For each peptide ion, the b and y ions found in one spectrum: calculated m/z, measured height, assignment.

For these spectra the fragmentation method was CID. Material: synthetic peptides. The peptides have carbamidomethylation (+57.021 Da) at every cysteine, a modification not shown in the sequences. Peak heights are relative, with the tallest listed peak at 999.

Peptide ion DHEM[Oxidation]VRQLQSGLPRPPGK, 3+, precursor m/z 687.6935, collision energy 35
1410.6794	12 [b12]
1297.5953	4 [b11]
1277.7324	11 [y12]
1153.5419	14 [b9]
1149.6738	24 [y11]
1036.5898	83 [y10]
1025.4833	47 [b8]
973.5231	30 [y17^2]
957.9838	130 [b17^2]
929.4730	21 [b16^2]
912.3992	37 [b7]
908.5312	333 [y9]
880.9467	83 [b15^2]
840.4724	214 [y15^2]
832.4203	131 [b14^2]
821.4992	212 [y8]
784.3406	37 [b6]
766.9547	192 [y14^2]
764.4777	52 [y7]
754.3698	49 [b13^2]
717.4204	108 [y13^2]
705.8433	349 [b12^2]
651.3937	999 [y6]
649.3013	988 [b11^2]
639.3699	239 [y12^2]
628.2396	224 [b5]
620.7906	166 [b10^2]
577.2746	371 [b9^2]
575.3406	70 [y11^2]
554.3409	63 [y5]
529.1711	26 [b4]
513.2453	151 [b8^2]
456.7032	66 [b7^2]
454.7693	19 [y9^2]
411.2532	19 [y8^2]
398.2398	46 [y4]
382.1357	51 [b3]
326.2005	43 [y6^2]
314.6234	11 [b5^2]
301.1870	11 [y3]
265.0892	7 [b4^2]
253.0931	96 [b2]
204.1343	4 [y2]

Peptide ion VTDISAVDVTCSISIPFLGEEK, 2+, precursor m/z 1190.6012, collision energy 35
1976.0045	10 [b19]
1951.9681	6 [y18]
1918.9830	10 [b18]
1793.8989	12 [y16]
1694.8306	132 [y15]
1579.8036	45 [y14]
1561.7778	258 [b15]
1480.7352	91 [y13]
1448.6937	77 [b14]
1379.6875	57 [y12]
1219.6569	33 [y11]
1132.6249	63 [y10]
1033.0298	16 [y19^2]
1019.5408	287 [y9]
932.5088	135 [y8]
900.4673	26 [b9]
897.4531	6 [y16^2]
847.9189	9 [y15^2]
819.4247	999 [y7]
801.3989	27 [b8]
722.3719	30 [y6]
690.3474	16 [y12^2]
686.3719	28 [b7]
610.3321	15 [y11^2]
587.3035	19 [b6]
575.3035	52 [y5]
462.2195	30 [y4]

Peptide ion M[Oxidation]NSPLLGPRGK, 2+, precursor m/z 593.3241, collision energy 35
1039.5353	42 [b10]
1038.6055	45 [y10]
982.5139	46 [b9]
924.5625	257 [y9]
837.5305	999 [y8]
826.4128	10 [b8]
740.4777	46 [y7]
729.3600	45 [b7]
672.3385	157 [b6]
627.3937	381 [y6]
559.2545	110 [b5]
520.2713	93 [b10^2]
519.8063	93 [y10^2]
514.3096	940 [y5]
491.7606	11 [b9^2]
462.7849	165 [y9^2]
457.2881	165 [y4]
446.1704	14 [b4]
419.2689	97 [y8^2]
360.2354	7 [y3]
349.1176	202 [b3]
314.2005	9 [y6^2]
262.0856	295 [b2]
204.1343	16 [y2]

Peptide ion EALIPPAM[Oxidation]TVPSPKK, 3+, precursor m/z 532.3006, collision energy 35
1039.5492	1 [b10]
903.4968	1 [y8]
839.4332	1 [b8]
756.4614	1 [y7]
733.4260	2 [y14^2]
697.9074	25 [y13^2]
692.3978	1 [b7]
655.4138	1 [y6]
641.3654	28 [y12^2]
621.3607	1 [b6]
584.8234	999 [y11^2]
556.3453	4 [y5]
487.7706	2 [y9^2]
459.2926	2 [y4]
452.2520	1 [y8^2]
427.2551	11 [b4]
378.7343	1 [y7^2]
372.2605	1 [y3]
328.2105	1 [y6^2]
314.1711	5 [b3]
275.2078	1 [y2]
201.0870	3 [b2]

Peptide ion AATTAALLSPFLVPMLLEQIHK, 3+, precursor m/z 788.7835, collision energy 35
1651.9241	2 [y14]
1320.7708	2 [y11]
1256.7249	17 [b13]
1207.6868	16 [y10]
1157.6565	5 [b12]
1111.6345	10 [y20^2]
1109.6189	173 [b21^2]
1108.6183	231 [y9]
1044.5724	15 [b11]
1011.5656	75 [y8]
1010.5868	60 [y18^2]
975.0682	396 [y17^2]
939.5497	300 [y16^2]
897.5040	11 [b10]
883.0077	634 [y15^2]
880.5251	20 [y7]
826.4656	999 [y14^2]
800.4512	23 [b9]
767.4410	39 [y6]
734.4232	17 [y12^2]
713.4192	178 [b8]
604.3470	22 [y10^2]
600.3351	94 [b7]
554.8128	30 [y9^2]
525.3143	10 [y4]
506.2864	5 [y8^2]
487.2511	27 [b6]
416.2140	26 [b5]
397.2558	11 [y3]
384.2242	7 [y6^2]
345.1768	2 [b4]
284.1717	14 [y2]
244.1292	5 [b3]